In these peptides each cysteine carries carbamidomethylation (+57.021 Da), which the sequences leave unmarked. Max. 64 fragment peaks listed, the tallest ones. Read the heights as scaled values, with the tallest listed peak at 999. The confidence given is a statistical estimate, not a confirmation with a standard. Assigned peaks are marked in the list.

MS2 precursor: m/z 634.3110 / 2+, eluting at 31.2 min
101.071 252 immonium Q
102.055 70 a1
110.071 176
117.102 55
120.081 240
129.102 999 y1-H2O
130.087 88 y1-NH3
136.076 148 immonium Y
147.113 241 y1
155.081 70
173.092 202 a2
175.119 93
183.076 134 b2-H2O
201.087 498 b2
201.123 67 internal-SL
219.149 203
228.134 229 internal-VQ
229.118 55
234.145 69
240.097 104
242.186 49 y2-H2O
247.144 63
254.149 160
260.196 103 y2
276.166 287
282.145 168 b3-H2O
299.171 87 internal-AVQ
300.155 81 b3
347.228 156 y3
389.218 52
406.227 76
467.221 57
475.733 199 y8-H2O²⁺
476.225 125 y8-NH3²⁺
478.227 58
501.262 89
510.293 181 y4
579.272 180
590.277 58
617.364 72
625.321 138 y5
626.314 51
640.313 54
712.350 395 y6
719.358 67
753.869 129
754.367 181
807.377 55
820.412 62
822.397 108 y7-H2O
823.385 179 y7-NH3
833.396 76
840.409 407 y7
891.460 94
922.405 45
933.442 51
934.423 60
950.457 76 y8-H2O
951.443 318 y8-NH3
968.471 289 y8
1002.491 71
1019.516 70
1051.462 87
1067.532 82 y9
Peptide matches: {"EAVQQSDYSLK": "99%"}
Molecular formula: C54H86N14O21; Backbone bonds with an ion: 9 of 10; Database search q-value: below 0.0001; Stretches of unproven order: E1-A2

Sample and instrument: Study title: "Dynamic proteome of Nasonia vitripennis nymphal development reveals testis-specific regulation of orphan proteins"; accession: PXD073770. Derived from Nasonia vitripennis. Digestion: trypsin. Instrument of acquisition: Q Exactive HF.